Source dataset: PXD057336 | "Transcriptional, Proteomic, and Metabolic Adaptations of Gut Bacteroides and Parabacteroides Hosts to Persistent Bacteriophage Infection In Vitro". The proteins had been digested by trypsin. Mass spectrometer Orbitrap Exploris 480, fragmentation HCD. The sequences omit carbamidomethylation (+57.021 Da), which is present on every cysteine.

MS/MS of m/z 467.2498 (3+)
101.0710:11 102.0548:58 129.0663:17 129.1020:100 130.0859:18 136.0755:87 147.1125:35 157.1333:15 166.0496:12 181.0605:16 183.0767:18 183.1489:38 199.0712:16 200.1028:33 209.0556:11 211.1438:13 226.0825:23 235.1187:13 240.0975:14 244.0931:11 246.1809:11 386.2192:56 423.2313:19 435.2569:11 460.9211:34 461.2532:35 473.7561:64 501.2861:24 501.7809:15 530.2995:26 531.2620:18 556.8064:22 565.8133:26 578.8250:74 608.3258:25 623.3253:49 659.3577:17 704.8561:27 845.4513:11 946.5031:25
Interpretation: ENPITSVKNQNR (99%)
Modified residues: none; Formula: C57H98N20O21; Theoretical neutral mass: 1398.7215 Da; Share of listed intensity explained: 36%; Backbone bonds with an ion: 6 of 11; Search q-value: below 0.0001
Peak assignments: 578.8250 -> y_10++, 473.7561 -> y_8++, 102.0548 -> a_1, 386.2192 -> y_10+++, 530.2995 -> y_9++, 946.5031 -> y_8, 226.0825 -> b_2-H2O, 423.2313 -> y_7++, 531.2620 -> y_4, 659.3577 -> y_5, 101.0710 -> immonium Q, 845.4513 -> y_7, 244.0931 -> b_2